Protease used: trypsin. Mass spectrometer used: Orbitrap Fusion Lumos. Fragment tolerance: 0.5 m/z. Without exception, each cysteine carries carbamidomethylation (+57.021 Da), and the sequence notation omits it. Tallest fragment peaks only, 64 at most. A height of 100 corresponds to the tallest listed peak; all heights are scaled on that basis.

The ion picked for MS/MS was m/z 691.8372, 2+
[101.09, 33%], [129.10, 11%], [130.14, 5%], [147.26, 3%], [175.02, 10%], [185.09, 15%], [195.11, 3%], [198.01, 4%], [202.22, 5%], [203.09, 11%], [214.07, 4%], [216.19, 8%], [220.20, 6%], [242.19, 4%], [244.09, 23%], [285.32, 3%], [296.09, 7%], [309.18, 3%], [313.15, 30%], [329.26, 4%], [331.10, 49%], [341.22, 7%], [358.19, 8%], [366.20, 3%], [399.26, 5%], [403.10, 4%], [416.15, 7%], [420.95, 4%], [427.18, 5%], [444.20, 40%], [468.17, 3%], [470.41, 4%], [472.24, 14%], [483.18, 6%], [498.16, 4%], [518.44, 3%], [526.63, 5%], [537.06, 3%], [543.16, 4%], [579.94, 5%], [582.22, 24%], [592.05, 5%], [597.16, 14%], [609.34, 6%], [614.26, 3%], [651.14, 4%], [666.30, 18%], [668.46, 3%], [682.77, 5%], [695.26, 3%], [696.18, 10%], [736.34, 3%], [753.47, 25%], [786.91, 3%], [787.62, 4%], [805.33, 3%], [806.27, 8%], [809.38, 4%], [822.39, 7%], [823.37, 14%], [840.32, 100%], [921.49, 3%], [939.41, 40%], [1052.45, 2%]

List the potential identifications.
DSQLVSSGHNNPK, probability 99%

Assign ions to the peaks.
- 244.09: y2
- 358.19: y3
- 472.24: y4
- 609.34: y5
- 666.30: y6
- 753.47: y7
- 840.32: y8
- 939.41: y9
- 470.41: y9 2+
- 1052.45: y10
- 203.09: b2
- 331.10: b3
- 444.20: b4
- 543.16: b5
- 129.10: y1-H2O
- 341.22: y3-NH3
- 736.34: y7-NH3
- 822.39: y8-H2O
- 823.37: y8-NH3
- 921.49: y9-H2O
- 185.09: b2-H2O
- 313.15: b3-H2O
- 427.18: b4-NH3
- 175.02: a2
- 416.15: a4
- 682.77: p-H2O 2+

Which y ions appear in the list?
y2, y3, y4, y5, y6, y7, y8, y9 and y10.

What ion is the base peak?
Ion: y8. m/z: 840.32. Corresponds to the last 8 residues (SSGHNNPK), charge 1+.

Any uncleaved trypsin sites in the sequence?
No.

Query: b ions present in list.
b2, b3, b4 and b5.